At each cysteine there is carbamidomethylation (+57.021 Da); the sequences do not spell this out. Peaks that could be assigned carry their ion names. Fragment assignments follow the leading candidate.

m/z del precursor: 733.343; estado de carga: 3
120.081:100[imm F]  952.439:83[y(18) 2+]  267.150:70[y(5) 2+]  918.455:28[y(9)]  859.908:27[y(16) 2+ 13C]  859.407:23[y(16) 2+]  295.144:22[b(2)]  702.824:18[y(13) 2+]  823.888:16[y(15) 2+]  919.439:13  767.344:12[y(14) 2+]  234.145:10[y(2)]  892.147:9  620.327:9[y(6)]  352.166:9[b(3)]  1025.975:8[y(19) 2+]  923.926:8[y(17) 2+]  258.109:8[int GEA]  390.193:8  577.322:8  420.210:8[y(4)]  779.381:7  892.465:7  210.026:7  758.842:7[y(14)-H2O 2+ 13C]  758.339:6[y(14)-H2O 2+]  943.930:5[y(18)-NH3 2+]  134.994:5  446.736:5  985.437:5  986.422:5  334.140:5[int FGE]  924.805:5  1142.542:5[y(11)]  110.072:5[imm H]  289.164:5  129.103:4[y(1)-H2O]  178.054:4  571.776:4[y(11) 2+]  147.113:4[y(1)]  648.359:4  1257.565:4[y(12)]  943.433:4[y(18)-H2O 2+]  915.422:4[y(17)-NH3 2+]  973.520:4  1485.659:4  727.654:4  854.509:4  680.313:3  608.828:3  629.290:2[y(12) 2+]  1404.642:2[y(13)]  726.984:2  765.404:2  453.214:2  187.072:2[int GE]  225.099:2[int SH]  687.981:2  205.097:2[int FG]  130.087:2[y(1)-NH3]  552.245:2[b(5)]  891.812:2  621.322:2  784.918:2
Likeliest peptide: FFGEALEFN[Deamidated]SHPSNSIGESK (0.98)
Modified residues: deamidation on N9
Monoisotopic mass: 2196.9964 Da
Explained intensity: 80%
Taxon: Homo sapiens
Neutral mass: 2197.007 Da
Stretches of unproven order: S10-H11, P12-N14, G17-E18

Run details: The biological source of the sample is Homo sapiens. Conditions of this sample: strain: U2OS; material: cells; method: Q Exactive HF; fraction: F3. The digestion used trypsin. Fragmentation used: HCD.